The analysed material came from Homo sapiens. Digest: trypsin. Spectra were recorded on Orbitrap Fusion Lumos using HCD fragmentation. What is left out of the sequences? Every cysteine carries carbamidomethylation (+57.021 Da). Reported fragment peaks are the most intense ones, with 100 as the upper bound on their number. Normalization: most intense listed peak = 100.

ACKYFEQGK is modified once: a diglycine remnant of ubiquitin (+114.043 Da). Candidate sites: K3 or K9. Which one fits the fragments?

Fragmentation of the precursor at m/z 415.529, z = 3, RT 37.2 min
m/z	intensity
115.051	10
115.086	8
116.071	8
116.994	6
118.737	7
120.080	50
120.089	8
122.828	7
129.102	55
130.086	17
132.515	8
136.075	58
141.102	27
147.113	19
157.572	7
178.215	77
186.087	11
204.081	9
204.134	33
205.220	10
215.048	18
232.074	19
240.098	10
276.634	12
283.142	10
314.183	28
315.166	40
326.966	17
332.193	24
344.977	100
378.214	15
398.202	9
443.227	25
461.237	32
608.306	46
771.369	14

There is a fit between y2 at 204.134, y4 at 461.237 and y5 at 608.306 and K3, and none between y2 at 204.134, y4 at 461.237 and y5 at 608.306 and K9. The peptide is ACK[GG]YFEQGK, with the modification on K3.

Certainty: very strong
Identified fragments:
Imm-F 120.080
y1-H2O 129.102
y1-NH3 130.086
Imm-Y 136.075
y1 147.113
int(QG) 186.087
a2 204.081
y2 204.134
b2 232.074
y3-H2O 314.183
y3-NH3 315.166
y3 332.193
y4-H2O 443.227
y4 461.237
y5 608.306
y6 771.369